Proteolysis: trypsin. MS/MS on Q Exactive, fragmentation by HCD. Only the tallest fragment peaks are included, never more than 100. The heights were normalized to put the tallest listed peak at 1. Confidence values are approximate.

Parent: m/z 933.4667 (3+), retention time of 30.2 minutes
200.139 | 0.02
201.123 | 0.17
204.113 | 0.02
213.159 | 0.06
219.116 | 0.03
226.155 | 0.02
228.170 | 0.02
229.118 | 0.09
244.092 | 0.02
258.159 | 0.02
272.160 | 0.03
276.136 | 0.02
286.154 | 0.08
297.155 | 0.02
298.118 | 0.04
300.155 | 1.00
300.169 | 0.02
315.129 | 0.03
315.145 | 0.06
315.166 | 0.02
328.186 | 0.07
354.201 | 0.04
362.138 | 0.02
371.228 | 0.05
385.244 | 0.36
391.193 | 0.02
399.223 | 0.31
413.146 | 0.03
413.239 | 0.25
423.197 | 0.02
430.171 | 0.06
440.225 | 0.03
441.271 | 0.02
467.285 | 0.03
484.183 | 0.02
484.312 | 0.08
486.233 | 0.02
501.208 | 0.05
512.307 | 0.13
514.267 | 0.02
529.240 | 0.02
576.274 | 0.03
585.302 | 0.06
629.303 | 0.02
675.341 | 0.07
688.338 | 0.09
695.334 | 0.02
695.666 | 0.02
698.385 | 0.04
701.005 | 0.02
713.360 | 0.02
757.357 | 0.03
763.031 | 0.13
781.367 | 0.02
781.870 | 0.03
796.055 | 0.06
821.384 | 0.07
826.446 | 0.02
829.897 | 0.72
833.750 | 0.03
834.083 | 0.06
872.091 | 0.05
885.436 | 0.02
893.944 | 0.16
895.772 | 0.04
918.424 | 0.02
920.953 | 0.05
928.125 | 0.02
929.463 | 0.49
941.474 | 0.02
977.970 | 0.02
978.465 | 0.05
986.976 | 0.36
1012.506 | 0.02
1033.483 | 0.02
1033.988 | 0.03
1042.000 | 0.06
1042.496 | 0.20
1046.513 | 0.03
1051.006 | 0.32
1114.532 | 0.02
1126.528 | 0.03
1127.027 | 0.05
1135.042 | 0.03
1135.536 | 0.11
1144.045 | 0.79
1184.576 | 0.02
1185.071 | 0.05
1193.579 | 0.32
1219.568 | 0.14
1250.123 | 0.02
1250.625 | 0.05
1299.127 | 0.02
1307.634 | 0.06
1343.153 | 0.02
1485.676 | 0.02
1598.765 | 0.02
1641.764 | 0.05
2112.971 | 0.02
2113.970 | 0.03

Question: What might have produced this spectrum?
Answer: IADIVWQDAKPGERPGFNEVANSER - 0.99

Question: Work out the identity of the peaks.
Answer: 391.19 y_3, 576.27 y_5, 675.34 y_6, 918.42 y_8, 1219.57 y_11, 688.34 y_12(2+), 781.37 y_14(2+), 829.90 y_15(2+), 893.94 y_16(2+), 929.46 y_17(2+), 986.98 y_18(2+), 1051.01 y_19(2+), 1144.05 y_20(2+), 1193.58 y_21(2+), 1250.12 y_22(2+), 833.75 y_22(3+), 1307.63 y_23(2+), 872.09 y_23(3+), 1343.15 y_24(2+), 895.77 y_24(3+), 300.16 b_3, 413.24 b_4, 512.31 b_5, 698.39 b_6, 826.45 b_7, 941.47 b_8, 1012.51 b_9, 286.15 y_2-H2O, 1641.76 y_15-NH3, 821.38 y_15-NH3(2+), 885.44 y_16-NH3(2+), 920.95 y_17-NH3(2+), 977.97 y_18-H2O(2+), 978.47 y_18-NH3(2+), 1042.00 y_19-H2O(2+), 1042.50 y_19-NH3(2+), 1135.04 y_20-H2O(2+), 1135.54 y_20-NH3(2+), 1184.58 y_21-H2O(2+), 1185.07 y_21-NH3(2+), 1299.13 y_23-NH3(2+), 272.16 a_3, 385.24 a_4, 484.31 a_5, 200.14 int. AK, 201.12 int. DI-CO, 213.16 int. IV, 226.16 int. KP, 229.12 int. DI, 244.09 int. QD, 315.13 int. QDA, 315.15 int. WQ, 315.17 int. DAK, 328.19 int. DIV, 399.22 int. ADIV, 430.17 int. WQD, 440.23 int. PGER, 501.21 int. WQDA, 514.27 int. DIVW, 529.24 int. VWQD, 781.87 y_14(2+) 13C, 834.08 y_22(3+) 13C, 1250.63 y_22(2+) 13C